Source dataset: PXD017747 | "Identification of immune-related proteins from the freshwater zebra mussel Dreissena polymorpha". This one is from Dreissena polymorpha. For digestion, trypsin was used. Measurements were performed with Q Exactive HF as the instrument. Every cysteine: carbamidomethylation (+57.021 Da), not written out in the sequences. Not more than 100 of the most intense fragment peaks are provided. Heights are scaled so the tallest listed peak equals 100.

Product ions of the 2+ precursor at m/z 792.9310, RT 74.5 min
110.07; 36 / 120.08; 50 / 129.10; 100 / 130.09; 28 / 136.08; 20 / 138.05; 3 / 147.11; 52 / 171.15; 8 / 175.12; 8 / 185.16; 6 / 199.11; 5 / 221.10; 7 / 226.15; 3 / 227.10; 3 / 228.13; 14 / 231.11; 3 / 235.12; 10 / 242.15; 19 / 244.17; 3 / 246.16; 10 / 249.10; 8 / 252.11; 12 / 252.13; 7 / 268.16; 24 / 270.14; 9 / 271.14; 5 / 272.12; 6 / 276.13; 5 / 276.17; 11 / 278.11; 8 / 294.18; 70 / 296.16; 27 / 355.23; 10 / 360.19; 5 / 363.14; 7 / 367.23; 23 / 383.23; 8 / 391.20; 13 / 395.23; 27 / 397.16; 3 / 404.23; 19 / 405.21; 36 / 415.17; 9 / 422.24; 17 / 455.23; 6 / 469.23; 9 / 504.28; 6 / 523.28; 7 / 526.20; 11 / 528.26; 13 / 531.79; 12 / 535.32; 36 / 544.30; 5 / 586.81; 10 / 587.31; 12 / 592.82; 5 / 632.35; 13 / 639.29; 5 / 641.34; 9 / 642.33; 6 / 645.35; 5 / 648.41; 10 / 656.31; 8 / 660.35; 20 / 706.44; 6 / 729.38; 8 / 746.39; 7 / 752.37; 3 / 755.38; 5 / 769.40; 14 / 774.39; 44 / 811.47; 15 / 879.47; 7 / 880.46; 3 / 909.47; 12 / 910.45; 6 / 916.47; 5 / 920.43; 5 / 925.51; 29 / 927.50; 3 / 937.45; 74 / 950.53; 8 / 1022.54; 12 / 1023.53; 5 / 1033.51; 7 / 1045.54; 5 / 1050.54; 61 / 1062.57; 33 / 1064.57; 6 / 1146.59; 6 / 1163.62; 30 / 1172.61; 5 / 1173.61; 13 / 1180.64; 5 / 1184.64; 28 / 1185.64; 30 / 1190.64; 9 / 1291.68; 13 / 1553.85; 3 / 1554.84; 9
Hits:
- (-17.03)-QAIVQHNYILQFK: 99%
PTMs: cyclisation to pyroglutamate on the N-terminus
Theoretical neutral mass: 1583.8460 Da
Observed mass: 1583.847 Da
Order not fixed by the main ion series: Q1-I3
Identified fragments: immonium H at 110.07, immonium F at 120.08, y1-H2O at 129.10, y1-NH3 at 130.09, immonium Y at 136.08, y1 at 147.11, internal-VQ at 228.13, internal-LQ at 242.15, internal-HN at 252.11, a3 at 268.16, internal-QF at 276.13, y2-H2O at 276.17, internal-NY at 278.11, y2 at 294.18, b3 at 296.16, internal-ILQ at 355.23, a4 at 367.23, internal-NYI at 391.20, b4 at 395.23, y3-H2O at 404.23, y3-NH3 at 405.21, internal-HNY at 415.17, y3 at 422.24, b8^2 at 469.23, b5 at 523.28, internal-HNYI at 528.26, y8^2 at 531.79, y4 at 535.32, y9-NH3^2 at 587.31, a6 at 632.35, y5 at 648.41, b6 at 660.35, a7 at 746.39, b7 at 774.39, y6 at 811.47, b8-NH3 at 920.43, y7 at 925.51, b8 at 937.45, a9 at 1022.54, b9-NH3 at 1033.51, y8-NH3 at 1045.54, b9 at 1050.54, y8 at 1062.57, b10-NH3 at 1146.59, b10 at 1163.62, y9-NH3 at 1173.61, y9 at 1190.64, b11 at 1291.68